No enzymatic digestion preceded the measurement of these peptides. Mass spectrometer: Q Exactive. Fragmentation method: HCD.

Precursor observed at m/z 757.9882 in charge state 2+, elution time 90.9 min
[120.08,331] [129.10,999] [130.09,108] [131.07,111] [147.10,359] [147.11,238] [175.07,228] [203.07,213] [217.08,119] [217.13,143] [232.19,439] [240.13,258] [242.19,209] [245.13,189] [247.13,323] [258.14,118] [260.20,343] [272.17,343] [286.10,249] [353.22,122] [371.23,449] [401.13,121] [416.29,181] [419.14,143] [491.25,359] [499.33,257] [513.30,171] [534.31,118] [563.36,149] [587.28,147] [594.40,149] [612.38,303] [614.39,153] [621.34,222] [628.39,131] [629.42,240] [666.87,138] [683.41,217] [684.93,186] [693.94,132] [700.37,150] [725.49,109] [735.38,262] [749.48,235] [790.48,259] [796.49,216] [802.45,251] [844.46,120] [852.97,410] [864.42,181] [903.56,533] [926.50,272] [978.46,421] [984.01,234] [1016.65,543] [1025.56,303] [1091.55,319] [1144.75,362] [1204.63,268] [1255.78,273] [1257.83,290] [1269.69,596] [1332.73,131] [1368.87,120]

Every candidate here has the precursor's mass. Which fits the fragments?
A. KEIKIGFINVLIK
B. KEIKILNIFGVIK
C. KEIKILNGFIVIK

B = KEIKILNIFGVIK.

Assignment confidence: almost certain, 99%
Annotated peaks: imm. F 120.08 | y1-H2O 129.10 | y1-NH3 130.09 | y1 147.11 | b2-H2O 240.13 | y2-H2O 242.19 | b2 258.14 | y2 260.20 | b3-H2O 353.22 | b3 371.23 | y4 416.29 | b4 499.33 | y5 563.36 | b5-H2O 594.40 | b11++ 628.39 | y11++ 629.42 | b12++ 684.93 | y12++ 693.94 | b6 725.49 | prec-NH3++ 749.48 | y7 790.48 | y8 903.56 | y9 1016.65 | y10 1144.75 | b11 1255.78 | y11 1257.83 | b12 1368.87